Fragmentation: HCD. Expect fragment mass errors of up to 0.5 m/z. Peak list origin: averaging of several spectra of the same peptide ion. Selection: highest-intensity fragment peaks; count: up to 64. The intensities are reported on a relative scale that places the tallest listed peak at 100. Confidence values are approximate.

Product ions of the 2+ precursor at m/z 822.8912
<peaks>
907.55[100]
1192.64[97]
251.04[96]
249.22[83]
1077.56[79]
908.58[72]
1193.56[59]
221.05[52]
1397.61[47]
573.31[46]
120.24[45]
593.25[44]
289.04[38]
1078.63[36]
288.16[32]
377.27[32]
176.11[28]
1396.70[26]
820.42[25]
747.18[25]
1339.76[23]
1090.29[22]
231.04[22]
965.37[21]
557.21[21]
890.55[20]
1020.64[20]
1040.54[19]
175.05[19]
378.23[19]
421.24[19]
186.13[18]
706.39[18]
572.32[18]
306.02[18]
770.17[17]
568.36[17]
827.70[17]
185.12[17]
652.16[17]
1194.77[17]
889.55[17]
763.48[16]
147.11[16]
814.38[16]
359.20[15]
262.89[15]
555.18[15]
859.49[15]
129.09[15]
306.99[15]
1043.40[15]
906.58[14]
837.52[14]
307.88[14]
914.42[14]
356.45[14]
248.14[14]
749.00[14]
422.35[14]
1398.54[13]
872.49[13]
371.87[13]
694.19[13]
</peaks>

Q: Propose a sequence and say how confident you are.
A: FTGFDGISNLSEETK
Estimated confidence: 99%
Other contenders: none

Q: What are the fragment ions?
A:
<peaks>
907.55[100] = y8
1192.64[97] = y11
251.04[96] = unknown
249.22[83] = b2
1077.56[79] = y10
908.58[72] = y8 M+1
1193.56[59] = y11 M+1
221.05[52] = a2
1397.61[47] = b13
573.31[46] = unknown
120.24[45] = unknown
593.25[44] = y5
289.04[38] = unknown
1078.63[36] = y10 M+1
288.16[32] = b3-H2O
377.27[32] = y3
176.11[28] = unknown
1396.70[26] = y13
820.42[25] = y7
747.18[25] = unknown
1339.76[23] = y12
1090.29[22] = unknown
231.04[22] = unknown
965.37[21] = unknown
557.21[21] = unknown
890.55[20] = unknown
1020.64[20] = y9
1040.54[19] = unknown
175.05[19] = unknown
378.23[19] = unknown
421.24[19] = unknown
186.13[18] = unknown
706.39[18] = y6
572.32[18] = unknown
306.02[18] = unknown
770.17[17] = unknown
568.36[17] = b5
827.70[17] = unknown
185.12[17] = unknown
652.16[17] = unknown
1194.77[17] = unknown
889.55[17] = unknown
763.48[16] = unknown
147.11[16] = y1
814.38[16] = unknown
359.20[15] = y3-H2O
262.89[15] = unknown
555.18[15] = unknown
859.49[15] = unknown
129.09[15] = y1-H2O
306.99[15] = unknown
1043.40[15] = unknown
906.58[14] = unknown
837.52[14] = unknown
307.88[14] = unknown
914.42[14] = unknown
356.45[14] = unknown
248.14[14] = y2
749.00[14] = unknown
422.35[14] = unknown
1398.54[13] = b13 M+1
872.49[13] = unknown
371.87[13] = unknown
694.19[13] = unknown
</peaks>

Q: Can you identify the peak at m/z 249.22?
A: mz=249.22; ion=b2; description=the first 2 residues (FT), charge 1+

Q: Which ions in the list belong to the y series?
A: y1, y2, y3, y5, y6, y7, y8, y9, y10, y11, y12 and y13.